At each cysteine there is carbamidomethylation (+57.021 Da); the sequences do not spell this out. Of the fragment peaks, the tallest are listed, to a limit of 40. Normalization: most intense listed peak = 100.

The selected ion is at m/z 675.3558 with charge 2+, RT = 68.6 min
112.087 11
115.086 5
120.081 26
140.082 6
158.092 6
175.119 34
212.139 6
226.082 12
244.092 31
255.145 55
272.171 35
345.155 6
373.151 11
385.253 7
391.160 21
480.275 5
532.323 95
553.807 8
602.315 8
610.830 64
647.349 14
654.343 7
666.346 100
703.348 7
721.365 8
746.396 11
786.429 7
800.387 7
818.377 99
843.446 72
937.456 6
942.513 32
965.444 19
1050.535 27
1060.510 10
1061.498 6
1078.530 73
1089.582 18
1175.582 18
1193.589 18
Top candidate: ENFVGRDFLPR
Confidence in the match: 90%
Monoisotopic mass: 1348.6888 Da
Precursor mass error: +6.1 ppm
Share of listed intensity explained: 93%
Precursor neutral mass: 1348.697 Da
Peptide ends: one end was not made by the enzyme
Matched peaks:
y1+ 175.119
y2+ 272.171
y3+ 385.253
y4+ 532.323
y5+ 647.349
y8++ 480.275
y9++ 553.807
y10++ 610.830
b2+ 244.092
b3+ 391.160
b6+ 703.348
b7+ 818.377
b8+ 965.444
b9+ 1078.530
b10+ 1175.582
y1-NH3+ 158.092
y2-NH3+ 255.145
y6-NH3+ 786.429
y7-NH3+ 843.446
y8-NH3+ 942.513
y9-NH3+ 1089.582
y10-NH3++ 602.315
b2-H2O+ 226.082
b3-H2O+ 373.151
b9-H2O+ 1060.510
b9-NH3+ 1061.498
a8+ 937.456
a9+ 1050.535
prec-H2O++ 666.346
immonium R-NH3 112.087
immonium F 120.081

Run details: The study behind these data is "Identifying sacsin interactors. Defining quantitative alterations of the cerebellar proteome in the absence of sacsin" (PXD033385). Species in the dataset: Homo sapiens and Mus musculus. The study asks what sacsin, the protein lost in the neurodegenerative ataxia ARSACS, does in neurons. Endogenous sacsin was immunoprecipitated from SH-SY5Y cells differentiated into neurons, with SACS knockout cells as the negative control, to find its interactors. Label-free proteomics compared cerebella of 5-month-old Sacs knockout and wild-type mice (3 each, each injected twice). Experimental condition: strain: C57BL/6; material: cerebellum; genotype: wild type; extract: whole tissue lysate (8 M urea); method: Orbitrap Exploris 480. Protein cleavage by trypsin. Fragmentation method: HCD.